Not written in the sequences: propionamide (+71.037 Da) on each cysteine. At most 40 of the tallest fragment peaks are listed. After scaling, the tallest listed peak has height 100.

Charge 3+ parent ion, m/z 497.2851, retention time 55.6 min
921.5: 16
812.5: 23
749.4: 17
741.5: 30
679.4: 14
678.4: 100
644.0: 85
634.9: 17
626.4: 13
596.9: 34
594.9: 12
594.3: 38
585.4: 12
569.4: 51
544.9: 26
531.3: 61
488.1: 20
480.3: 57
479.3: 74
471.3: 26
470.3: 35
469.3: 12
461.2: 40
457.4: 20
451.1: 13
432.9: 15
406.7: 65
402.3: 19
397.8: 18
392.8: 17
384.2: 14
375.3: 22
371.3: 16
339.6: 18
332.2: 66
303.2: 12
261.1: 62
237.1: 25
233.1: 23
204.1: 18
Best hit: RLSLVGDAFEVVGK
How sure: 99%
Monoisotopic mass: 1488.8300 Da
Precursor mass error: +2.3 ppm
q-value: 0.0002
Observed mass: 1488.833 Da
Residues the ladder does not order: R1-L4, G13-K14
Annotation:
y2: 204.1
y3: 303.2
b7^2: 371.3
y7^2: 375.3
y4-H2O: 384.2
b8-H2O^2: 397.8
y4: 402.3
b8^2: 406.7
y8^2: 432.9
y9^2: 461.2
b4: 470.3
y5: 531.3
b10^2: 544.9
b5: 569.4
b11-H2O^2: 585.4
b11^2: 594.3
b6: 626.4
b12-H2O^2: 634.9
b12^2: 644.0
y6: 678.4
y6 13C: 679.4
b7: 741.5
y7: 749.4
b8: 812.5
y9: 921.5

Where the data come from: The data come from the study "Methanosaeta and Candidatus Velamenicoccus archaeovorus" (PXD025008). The digest was prepared with trypsin. Precursors were fragmented using CID; instrument: LTQ Orbitrap Velos. The fragment scans are low resolution (about ±0.5 m/z).